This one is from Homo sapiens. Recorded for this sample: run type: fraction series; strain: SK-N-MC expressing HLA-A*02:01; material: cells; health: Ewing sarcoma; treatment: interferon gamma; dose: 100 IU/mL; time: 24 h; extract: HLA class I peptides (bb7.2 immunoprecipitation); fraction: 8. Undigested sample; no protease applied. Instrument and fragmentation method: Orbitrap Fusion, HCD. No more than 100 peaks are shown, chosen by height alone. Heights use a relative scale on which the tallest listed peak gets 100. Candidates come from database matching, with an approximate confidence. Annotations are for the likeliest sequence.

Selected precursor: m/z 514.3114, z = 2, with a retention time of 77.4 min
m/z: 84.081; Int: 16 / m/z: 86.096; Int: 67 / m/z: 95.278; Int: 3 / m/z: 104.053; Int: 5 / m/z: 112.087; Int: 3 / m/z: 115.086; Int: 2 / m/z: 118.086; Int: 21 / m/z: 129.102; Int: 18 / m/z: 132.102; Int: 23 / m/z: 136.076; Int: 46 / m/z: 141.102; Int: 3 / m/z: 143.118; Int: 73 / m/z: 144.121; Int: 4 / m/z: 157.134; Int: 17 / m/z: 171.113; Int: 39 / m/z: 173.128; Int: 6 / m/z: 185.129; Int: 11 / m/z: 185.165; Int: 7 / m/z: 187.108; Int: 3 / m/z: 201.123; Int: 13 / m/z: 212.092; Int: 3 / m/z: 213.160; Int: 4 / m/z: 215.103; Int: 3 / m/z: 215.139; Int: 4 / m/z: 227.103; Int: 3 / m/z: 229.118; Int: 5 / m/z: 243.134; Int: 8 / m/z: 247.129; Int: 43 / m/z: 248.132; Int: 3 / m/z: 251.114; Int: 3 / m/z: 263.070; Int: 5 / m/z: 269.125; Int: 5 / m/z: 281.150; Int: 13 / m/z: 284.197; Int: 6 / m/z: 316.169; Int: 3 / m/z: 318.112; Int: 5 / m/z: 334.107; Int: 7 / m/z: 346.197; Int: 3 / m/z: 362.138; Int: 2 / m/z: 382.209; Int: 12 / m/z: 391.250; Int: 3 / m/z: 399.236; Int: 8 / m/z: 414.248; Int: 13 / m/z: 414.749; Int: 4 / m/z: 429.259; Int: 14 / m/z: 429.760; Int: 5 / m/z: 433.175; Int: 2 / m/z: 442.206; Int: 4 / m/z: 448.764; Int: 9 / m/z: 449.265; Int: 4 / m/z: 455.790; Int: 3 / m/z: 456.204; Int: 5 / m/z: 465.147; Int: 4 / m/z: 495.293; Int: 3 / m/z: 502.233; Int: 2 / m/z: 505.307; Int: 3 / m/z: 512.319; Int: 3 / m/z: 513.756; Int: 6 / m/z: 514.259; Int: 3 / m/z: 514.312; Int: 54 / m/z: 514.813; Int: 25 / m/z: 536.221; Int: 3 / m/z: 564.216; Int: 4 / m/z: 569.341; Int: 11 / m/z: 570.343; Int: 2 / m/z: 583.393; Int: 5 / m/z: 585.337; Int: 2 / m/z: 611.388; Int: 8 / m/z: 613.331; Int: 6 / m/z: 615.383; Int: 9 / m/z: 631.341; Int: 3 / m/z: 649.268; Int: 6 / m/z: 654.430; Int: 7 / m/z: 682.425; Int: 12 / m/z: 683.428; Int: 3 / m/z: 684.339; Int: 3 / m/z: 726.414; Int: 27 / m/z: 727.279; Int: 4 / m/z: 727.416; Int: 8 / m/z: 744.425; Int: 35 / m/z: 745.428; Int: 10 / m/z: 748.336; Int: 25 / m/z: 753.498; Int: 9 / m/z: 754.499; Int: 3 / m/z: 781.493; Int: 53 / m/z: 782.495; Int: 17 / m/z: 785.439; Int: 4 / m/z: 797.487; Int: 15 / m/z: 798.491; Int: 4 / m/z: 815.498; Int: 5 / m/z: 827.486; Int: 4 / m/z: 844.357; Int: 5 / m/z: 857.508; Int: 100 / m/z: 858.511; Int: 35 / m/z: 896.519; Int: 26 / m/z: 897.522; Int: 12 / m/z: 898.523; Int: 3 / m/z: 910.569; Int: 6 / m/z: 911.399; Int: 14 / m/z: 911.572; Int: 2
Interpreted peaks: y1 +I (132.102); y2 +D (247.129); y3 +V (346.197); y5 +RL (615.383); y6 +E (744.425); y7 +L (857.508); y7++ (429.259); b2 +AV (171.113); b3 +L (284.197); b5 +ER (569.341); b6 +L (682.425); b7 +V (781.493); b7++ (391.250); b8 +D (896.519); b8++ (448.764); y2-H2O (229.118); y6-H2O (726.414); a2 (143.118); a6 (654.430); a7 (753.498); precursor-H2O++ (505.307); precursor++ (514.312); internal VL-CO (185.165); internal VD-CO (187.108); internal VL (213.160); internal VD (215.103); internal LE-CO (215.139); internal LE (243.134); internal LER (399.236); internal LERL (512.319); Imm-L/I (86.096); Imm-R-NH3 (112.087); a2 isotope (144.121); y2 isotope (248.132); y7++ isotope (429.760); b8++ isotope (449.265); precursor++ isotope (514.813); b5 isotope (570.343); b6 isotope (683.428); y6-H2O isotope (727.416); y6 isotope (745.428); a7 isotope (754.499); b7 isotope (782.495); y7 isotope (858.511); b8 isotope (897.522); b8 2nd isotope (898.523)
Proposed sequence: AVLERLVDI (prob. 0.80) or GLLERVIDL (prob. 0.15)
The evidence is split between these peptides.